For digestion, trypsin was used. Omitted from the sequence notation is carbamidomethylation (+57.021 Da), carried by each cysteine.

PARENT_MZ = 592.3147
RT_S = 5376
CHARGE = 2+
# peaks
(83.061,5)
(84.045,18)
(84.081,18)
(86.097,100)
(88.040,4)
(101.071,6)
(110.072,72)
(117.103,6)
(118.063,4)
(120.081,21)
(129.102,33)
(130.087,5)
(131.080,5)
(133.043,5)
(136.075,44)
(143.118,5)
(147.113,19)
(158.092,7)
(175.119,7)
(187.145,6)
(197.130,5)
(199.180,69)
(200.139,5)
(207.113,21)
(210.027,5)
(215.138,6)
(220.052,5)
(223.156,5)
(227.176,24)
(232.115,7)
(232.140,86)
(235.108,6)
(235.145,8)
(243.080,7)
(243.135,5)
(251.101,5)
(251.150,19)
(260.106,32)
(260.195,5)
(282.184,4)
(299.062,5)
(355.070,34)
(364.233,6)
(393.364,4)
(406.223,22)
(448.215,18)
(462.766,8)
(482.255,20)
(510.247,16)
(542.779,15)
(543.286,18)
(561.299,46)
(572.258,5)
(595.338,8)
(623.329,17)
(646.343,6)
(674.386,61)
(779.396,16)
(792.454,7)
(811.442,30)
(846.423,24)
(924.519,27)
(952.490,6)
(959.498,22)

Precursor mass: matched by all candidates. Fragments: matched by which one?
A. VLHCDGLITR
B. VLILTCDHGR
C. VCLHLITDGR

C, VCLHLITDGR.

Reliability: 99%
Explained peaks:
| m/z | ion |
|---|---|
| 175.119 | y(1) |
| 232.140 | y(2) |
| 448.215 | y(4) |
| 561.299 | y(5) |
| 674.386 | y(6) |
| 811.442 | y(7) |
| 406.223 | y(7)²⁺ |
| 924.519 | y(8) |
| 462.766 | y(8)²⁺ |
| 542.779 | y(9)²⁺ |
| 260.106 | b(2) |
| 510.247 | b(4) |
| 623.329 | b(5) |
| 952.490 | b(8) |
| 158.092 | y(1)-NH3 |
| 543.286 | y(5)-H2O |
| 232.115 | a(2) |
| 482.255 | a(4) |
| 595.338 | a(5) |
| 187.145 | internal IT-CO |
| 197.130 | internal IT-H2O |
| 199.180 | internal LI-CO |
| 215.138 | internal IT |
| 223.156 | internal LH-CO |
| 227.176 | internal LI |
| 251.150 | internal LH |
| 364.233 | internal LHL |
| 86.097 | imm. L/I |
| 88.040 | imm. D |
| 110.072 | imm. H |
| 133.043 | imm. C(cam) |